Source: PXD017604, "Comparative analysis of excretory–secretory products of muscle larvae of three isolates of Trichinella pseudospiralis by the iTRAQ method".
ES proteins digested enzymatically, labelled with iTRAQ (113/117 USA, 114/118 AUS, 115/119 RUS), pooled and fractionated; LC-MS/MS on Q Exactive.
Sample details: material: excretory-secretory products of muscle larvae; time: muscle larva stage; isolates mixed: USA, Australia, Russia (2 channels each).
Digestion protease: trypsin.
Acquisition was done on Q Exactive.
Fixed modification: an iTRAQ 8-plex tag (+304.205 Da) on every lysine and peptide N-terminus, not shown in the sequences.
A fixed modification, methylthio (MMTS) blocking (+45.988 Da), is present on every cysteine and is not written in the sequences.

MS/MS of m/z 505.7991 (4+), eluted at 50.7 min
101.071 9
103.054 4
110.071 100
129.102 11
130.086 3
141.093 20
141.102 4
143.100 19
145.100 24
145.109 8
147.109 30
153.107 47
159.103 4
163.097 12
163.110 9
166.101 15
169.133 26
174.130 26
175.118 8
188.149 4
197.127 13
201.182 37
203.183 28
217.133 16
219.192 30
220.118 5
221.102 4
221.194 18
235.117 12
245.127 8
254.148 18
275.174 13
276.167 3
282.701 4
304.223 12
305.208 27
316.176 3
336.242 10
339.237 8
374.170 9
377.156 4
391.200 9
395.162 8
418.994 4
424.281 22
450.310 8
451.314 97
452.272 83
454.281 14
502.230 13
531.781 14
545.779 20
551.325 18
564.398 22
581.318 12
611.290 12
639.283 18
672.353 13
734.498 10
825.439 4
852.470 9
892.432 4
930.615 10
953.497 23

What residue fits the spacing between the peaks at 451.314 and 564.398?
The peaks are 113.084 apart, matching leucine or isoleucine (L/I) with residue mass 113.084.

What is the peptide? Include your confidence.
FPFEQHPVGILK (99%)

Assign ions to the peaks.
y1 +K at 451.314, y2 +L at 564.398, y2 2+ at 282.701, y4 +GI at 734.498, y6 +PV at 930.615, b1 +F at 452.272, b4 +PFE at 825.439, b5 +Q at 953.497, b6 2+ +H at 545.779, b9 2+ +PVG at 672.353, a1 at 424.281, int(PVG) at 254.148, int(PFE) at 374.170, int(EQH-H2O) at 377.156, int(EQH) at 395.162, int(PFEQH) at 639.283, Imm-Q at 101.071, Imm-H at 110.071, whole tag at 305.208

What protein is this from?
Peptidase S1 domain-containing protein (T4E_3930, A0A0V0YLJ7), residues 143 to 154; number of other genes with the same peptide: 16.